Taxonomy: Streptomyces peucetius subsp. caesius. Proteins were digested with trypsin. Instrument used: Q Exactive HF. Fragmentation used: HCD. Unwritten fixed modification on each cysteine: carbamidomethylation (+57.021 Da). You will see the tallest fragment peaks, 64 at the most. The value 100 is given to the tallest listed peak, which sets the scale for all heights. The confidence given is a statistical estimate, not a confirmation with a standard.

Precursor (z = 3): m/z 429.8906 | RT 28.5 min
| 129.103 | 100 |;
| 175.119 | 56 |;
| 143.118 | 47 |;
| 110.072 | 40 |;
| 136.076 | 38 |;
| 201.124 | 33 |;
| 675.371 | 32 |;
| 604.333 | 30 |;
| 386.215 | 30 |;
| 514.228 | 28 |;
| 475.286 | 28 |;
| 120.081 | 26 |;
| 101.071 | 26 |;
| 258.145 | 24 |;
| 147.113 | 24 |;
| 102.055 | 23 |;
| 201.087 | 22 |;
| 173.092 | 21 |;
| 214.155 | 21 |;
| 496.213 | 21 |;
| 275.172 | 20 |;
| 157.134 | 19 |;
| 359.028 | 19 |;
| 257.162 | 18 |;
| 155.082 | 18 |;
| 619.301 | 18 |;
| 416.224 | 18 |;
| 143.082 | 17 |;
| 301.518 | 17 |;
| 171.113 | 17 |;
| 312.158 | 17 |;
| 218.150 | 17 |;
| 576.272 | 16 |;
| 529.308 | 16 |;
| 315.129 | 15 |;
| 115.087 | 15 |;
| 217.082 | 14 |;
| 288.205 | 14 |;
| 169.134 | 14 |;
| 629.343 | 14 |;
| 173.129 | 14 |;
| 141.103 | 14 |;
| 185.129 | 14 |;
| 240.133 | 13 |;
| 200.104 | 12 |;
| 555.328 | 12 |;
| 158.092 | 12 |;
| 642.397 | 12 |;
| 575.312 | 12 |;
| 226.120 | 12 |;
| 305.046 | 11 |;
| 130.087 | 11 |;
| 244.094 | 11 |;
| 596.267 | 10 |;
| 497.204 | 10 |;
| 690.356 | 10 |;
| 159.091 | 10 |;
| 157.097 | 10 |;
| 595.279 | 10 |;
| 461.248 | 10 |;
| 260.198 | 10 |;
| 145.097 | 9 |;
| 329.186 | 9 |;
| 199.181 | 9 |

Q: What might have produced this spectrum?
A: QAAENVAESLQK
Assignment confidence: 0.99

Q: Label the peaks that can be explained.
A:
- a1, 101.071
- immonium E, 102.055
- y1-H2O, 129.103
- y1-NH3, 130.087
- y1, 147.113
- b2, 200.104
- y2-H2O, 257.162
- y2-NH3, 258.145
- y2, 275.172
- AEN internal, 315.129
- y6-H2O 2+, 329.186
- y4, 475.286
- b5-H2O, 496.213
- b5-NH3, 497.204
- b5, 514.228
- b6-NH3, 596.267
- y5, 604.333
- y6, 675.371

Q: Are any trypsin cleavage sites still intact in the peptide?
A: The peptide contains none.

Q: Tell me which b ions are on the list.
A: b2 and b5.